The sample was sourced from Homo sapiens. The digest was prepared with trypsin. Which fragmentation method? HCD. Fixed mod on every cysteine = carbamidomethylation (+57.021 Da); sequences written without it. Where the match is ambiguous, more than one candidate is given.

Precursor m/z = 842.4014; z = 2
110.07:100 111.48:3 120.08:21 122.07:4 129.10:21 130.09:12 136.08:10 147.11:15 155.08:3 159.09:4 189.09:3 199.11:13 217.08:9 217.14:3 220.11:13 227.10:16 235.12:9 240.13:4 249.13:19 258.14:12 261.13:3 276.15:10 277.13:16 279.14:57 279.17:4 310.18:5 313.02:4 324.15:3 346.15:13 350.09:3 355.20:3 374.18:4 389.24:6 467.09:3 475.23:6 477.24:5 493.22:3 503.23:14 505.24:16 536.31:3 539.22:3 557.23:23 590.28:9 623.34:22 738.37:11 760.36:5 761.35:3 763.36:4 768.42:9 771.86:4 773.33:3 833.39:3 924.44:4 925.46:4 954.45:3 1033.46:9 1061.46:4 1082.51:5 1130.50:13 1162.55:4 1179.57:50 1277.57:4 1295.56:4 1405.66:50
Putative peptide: [+42.0106]-VHPEPGTWDSFLEK
Conf.: 99%
Formula: C78H110N18O24; Calculated monoisotopic mass: 1682.7940 Da; Mass error: -3.4 ppm; Bond coverage: 11 of 13; Order not fixed by the main ion series: P3-E4, G6-T7
Peaks accounted for: immonium H at 110.07, immonium F at 120.08, y1-H2O at 129.10, y1-NH3 at 130.09, y1 at 147.11, int PG at 155.08, immonium W at 159.09, int PE-CO at 199.11, int PE at 227.10, int HP at 235.12, y2-H2O at 258.14, b2-H2O at 261.13, y2 at 276.15, b2 at 279.14, int PEP at 324.15, y3 at 389.24, a4 at 477.24, b4 at 505.24, y4 at 536.31, int PGTWD at 557.23, y10^2 at 590.28, y5 at 623.34, y6 at 738.37, b7 at 760.36, y13-NH3^2 at 763.36, y13^2 at 771.86, precursor-H2O^2 at 833.39, y7 at 924.44, b9 at 1061.46, y9 at 1082.51, b10-H2O at 1130.50, y10-NH3 at 1162.55, y10 at 1179.57, b11-H2O at 1277.57, b11 at 1295.56, y12 at 1405.66